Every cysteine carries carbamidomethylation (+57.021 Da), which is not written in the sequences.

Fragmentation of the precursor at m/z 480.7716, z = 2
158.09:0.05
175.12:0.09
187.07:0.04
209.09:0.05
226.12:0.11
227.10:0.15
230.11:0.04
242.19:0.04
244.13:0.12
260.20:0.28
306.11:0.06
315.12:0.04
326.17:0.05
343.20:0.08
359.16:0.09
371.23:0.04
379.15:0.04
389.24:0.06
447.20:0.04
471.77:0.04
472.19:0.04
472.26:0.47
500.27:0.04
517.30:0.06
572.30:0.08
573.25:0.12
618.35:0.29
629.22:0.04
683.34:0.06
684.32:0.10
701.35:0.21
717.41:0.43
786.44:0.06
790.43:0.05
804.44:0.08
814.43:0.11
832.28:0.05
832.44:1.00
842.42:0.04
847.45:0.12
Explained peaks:
260.20,y2
389.24,y3
517.30,y4
618.35,y5
717.41,y6
832.44,y7
244.13,b2
343.20,b3
572.30,b5
701.35,b6
814.43,b7
242.19,y2-H2O
371.23,y3-H2O
500.27,y4-NH3
226.12,b2-H2O
227.10,b2-NH3
326.17,b3-NH3
683.34,b6-H2O
684.32,b6-NH3
786.44,a7
471.77,prec-H2O++
472.26,prec-NH3++
230.11,internal TQ
359.16,internal TQE
Proposed peptides:
1. KDVTQELK (confidence 99%)
PTMs: none | Molecular formula: C41H73N11O15 | Calculated mass: 959.5288 Da | Explained intensity: 81% | Cleavages seen: 7 of 7 | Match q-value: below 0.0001 | Protein: Chaperone protein ClpB (clpB, O67588) | Location: 281-288 | Species: Aquifex aeolicus | Order not fixed by the main ion series: none

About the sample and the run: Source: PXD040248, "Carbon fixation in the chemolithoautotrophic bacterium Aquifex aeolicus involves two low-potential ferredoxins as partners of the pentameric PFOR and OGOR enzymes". The biological material was derived from Aquifex aeolicus. Sample conditions: strain: VF5; material: cells; medium: SME mineral medium with thiosulfate under H2/CO2; time: late exponential phase; extract: total protein extract (5% SDS), S-Trap digestion. The enzyme used for digestion was trypsin. Fragmentation by HCD; spectra measured on Q Exactive.